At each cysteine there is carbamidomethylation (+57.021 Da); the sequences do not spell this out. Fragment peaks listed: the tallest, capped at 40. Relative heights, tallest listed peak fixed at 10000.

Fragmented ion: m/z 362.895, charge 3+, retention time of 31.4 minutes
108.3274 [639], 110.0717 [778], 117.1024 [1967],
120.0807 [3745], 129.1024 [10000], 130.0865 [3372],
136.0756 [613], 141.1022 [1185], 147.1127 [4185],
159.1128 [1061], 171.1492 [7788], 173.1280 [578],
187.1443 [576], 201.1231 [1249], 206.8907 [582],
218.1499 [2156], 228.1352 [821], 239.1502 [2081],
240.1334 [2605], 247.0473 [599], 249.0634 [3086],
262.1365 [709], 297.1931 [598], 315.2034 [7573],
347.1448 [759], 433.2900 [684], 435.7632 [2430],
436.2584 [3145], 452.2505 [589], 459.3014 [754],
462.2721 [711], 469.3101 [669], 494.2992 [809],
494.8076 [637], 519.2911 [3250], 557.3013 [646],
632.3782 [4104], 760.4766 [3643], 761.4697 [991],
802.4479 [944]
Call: VVQKLGFPAK
Certainty: firm, 99%
Competing matches: none
PTMs: none
Chemical formula: C52H87N13O12
Monoisotopic mass: 1085.6597 Da
Intensity explained: 69%
From protein: TATA-box-binding protein (TBP, P20226)
Taxon: Homo sapiens
Assigned peaks: {"120.0807": "imm(F)", "129.1024": "y1-H2O", "130.0865": "y1-NH3", "147.1127": "y1", "171.1492": "a2", "201.1231": "y2-NH3", "218.1499": "y2", "228.1352": "VQ internal", "297.1931": "y3-H2O", "315.2034": "y3", "436.2584": "y8-NH3++", "462.2721": "y4", "469.3101": "VQKL internal", "494.2992": "y9++", "519.2911": "y5", "632.3782": "y6", "760.4766": "y7"}

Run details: Species: Homo sapiens. Sample conditions: strain: SUP-B15; material: cells; extract: HLA class I bound peptides (immunoprecipitation); method: Q Exactive. The technique used to fragment the peptides was HCD.